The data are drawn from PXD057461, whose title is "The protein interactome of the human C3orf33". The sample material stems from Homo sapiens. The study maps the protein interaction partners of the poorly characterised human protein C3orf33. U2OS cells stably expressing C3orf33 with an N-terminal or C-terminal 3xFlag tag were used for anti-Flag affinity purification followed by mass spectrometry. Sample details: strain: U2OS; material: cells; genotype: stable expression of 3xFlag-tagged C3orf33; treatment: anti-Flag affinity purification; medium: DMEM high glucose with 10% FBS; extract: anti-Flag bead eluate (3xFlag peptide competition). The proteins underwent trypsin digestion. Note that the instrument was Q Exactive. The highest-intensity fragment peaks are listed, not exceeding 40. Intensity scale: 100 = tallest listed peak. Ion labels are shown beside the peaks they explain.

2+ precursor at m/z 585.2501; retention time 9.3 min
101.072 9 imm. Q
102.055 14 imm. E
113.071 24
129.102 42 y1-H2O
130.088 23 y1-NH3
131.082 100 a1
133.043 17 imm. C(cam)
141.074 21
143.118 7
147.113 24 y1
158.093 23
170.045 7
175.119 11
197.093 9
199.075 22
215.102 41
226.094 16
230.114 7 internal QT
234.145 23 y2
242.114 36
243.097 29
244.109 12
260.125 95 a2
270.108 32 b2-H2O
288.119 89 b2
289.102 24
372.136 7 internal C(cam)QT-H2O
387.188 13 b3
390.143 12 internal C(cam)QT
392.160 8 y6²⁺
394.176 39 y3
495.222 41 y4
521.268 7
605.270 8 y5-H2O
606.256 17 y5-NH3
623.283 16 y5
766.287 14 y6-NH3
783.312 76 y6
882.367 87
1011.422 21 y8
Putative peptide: (cam)-TEVC(cam)QTC(cam)SK, probable, 85%
Precursor error: +0.3 ppm; Intensity explained: 66%; Cleavages seen: 8 of 8; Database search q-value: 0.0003; Protein match: Pre-mRNA-splicing factor RBM22 (RBM22, Q9NW64); Protein positions: 68-76; Organism: Homo sapiens